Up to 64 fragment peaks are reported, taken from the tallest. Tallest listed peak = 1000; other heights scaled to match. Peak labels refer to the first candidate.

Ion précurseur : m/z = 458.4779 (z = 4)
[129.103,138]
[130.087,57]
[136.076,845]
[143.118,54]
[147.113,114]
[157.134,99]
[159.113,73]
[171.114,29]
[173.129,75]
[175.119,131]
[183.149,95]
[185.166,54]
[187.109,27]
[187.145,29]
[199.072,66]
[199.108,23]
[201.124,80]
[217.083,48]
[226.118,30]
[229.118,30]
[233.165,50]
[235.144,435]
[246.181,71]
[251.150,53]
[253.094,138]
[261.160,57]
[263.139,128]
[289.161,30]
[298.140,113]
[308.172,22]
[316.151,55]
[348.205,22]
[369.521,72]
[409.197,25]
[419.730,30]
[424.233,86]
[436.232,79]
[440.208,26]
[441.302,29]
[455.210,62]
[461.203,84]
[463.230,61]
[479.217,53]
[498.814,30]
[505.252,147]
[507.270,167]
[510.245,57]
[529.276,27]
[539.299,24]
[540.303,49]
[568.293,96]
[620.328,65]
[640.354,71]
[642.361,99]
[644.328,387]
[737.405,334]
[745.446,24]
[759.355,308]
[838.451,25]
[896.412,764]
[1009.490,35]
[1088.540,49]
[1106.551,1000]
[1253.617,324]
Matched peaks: 175.119 = y1, 289.161 = y2, 436.232 = y3, 507.270 = y4, 644.328 = y5, 759.355 = y6, 896.412 = y7, 1009.490 = y8, 505.252 = y8(2+), 1106.551 = y9, 369.521 = y9(3+), 1253.617 = y10, 263.139 = b2, 479.217 = b4, 1088.540 = y9-H2O, 461.203 = b4-H2O, 235.144 = a2, 159.113 = internal SV-CO, 187.109 = internal SV, 199.072 = internal ES-H2O, 201.124 = internal VE-CO, 217.083 = internal ES, 229.118 = internal VE, 251.150 = internal LH, 253.094 = internal HD, 298.140 = internal VES-H2O, 316.151 = internal VES, 348.205 = internal PLH, 463.230 = internal PLHD, 136.076 = imm Y
Top candidate: YVESVFPLHDHAFNR
Conf.: 0.99
Next best: none close
Chemical formula: C85H119N23O23
Intensity explained: 73%
Bonds covered: 12 of 14
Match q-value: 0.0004
Protein's organism: Sordaria macrospora
Observed mass: 1829.882 Da

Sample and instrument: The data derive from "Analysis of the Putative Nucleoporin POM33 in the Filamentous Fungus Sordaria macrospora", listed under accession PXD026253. The analysed material came from Sordaria macrospora. Digestion enzyme: trypsin. Mass spectrometer used: Q Exactive HF. Fragments with a clear isotope pattern were recalculated as singly charged ions.